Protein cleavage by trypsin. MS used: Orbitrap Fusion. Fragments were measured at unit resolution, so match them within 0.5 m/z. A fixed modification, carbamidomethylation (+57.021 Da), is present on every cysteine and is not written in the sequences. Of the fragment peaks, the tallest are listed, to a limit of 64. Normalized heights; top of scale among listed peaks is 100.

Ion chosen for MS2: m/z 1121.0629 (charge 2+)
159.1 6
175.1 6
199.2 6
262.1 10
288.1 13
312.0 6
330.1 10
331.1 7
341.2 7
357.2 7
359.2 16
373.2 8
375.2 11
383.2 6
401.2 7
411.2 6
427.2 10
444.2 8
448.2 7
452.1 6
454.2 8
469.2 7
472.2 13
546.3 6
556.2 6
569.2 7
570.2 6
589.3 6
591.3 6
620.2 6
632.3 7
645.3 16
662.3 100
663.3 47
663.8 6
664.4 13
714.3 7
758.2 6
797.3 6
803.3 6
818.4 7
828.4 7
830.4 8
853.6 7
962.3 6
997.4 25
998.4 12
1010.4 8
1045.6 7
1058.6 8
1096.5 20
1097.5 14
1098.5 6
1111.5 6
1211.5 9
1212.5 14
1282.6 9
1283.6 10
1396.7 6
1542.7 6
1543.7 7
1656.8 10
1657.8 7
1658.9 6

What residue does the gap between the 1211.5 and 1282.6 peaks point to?
The interval measures 71.1 and matches alanine (A), residue mass 71.0.

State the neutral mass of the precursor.
The value is 2240.111 Da, the product of (m/z − 1.00728) and 2.

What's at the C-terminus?
Arginine (R)

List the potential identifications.
LTDAAINFLADVGYDPVYGAR
Conf.: near certain, 99%
Not ruled out: none close

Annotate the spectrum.
175.1 y1; 662.3 y6; 997.4 y9; 1096.5 y10; 1211.5 y11; 1282.6 y12; 1542.7 y14; 1656.8 y15; 330.1 b3; 401.2 b4; 472.2 b5; 448.2 y4-H2O; 645.3 y6-NH3; 312.0 b3-H2O; 383.2 b4-H2O; 454.2 b5-H2O; 828.4 b8-H2O; 1283.6 b13-H2O; 373.2 a4; 444.2 a5; 818.4 a8; 663.3 y6 iso1; 998.4 y9 iso1; 1097.5 y10 iso1; 1543.7 y14 iso1; 1657.8 y15 iso1

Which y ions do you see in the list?
y1, y6, y9, y10, y11, y12, y14 and y15.

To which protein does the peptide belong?
Chaperone protein ClpB (clpB, Q118T1), residues 799 to 819.

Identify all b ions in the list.
b3, b4 and b5.